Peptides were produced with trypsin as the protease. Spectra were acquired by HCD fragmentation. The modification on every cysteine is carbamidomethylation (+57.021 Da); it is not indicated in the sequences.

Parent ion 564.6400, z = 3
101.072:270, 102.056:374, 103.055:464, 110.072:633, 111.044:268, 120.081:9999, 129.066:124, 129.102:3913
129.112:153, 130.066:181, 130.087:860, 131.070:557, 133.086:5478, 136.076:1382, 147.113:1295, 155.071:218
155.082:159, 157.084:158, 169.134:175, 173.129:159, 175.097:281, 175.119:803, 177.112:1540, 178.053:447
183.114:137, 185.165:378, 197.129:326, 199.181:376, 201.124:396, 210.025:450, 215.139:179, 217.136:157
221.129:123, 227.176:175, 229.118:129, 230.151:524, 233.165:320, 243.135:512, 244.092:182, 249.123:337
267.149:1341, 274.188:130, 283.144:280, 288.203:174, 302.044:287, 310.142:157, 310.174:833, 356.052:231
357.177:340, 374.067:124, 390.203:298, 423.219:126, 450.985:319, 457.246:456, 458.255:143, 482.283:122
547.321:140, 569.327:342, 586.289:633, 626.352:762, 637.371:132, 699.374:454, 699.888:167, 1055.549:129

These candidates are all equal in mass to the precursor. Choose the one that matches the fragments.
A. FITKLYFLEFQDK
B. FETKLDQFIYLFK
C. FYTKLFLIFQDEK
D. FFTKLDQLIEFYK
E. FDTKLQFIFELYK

D
Totals of matched b and y ions: 2 for A, 2 for B, 2 for C, 7 for D and 3 for E.

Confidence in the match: 0.99
Matched peaks: 101.072 = imm. Q; 102.056 = imm. E; 120.081 = imm. F; 129.102 = y1-H2O; 130.087 = y1-NH3; 136.076 = imm. Y; 147.113 = y1; 199.181 = int. LI-CO; 201.124 = int. LD-CO; 215.139 = int. IE-CO; 221.129 = int. FT-CO; 227.176 = int. LI; 229.118 = int. LD; 230.151 = int. TK; 243.135 = int. IE; 244.092 = int. DQ; 249.123 = int. FT; 267.149 = a2; 310.174 = y2; 357.177 = int. LDQ; 390.203 = int. IEF; 457.246 = y3; 586.289 = y4; 637.371 = b5; 699.374 = y5; 1055.549 = y8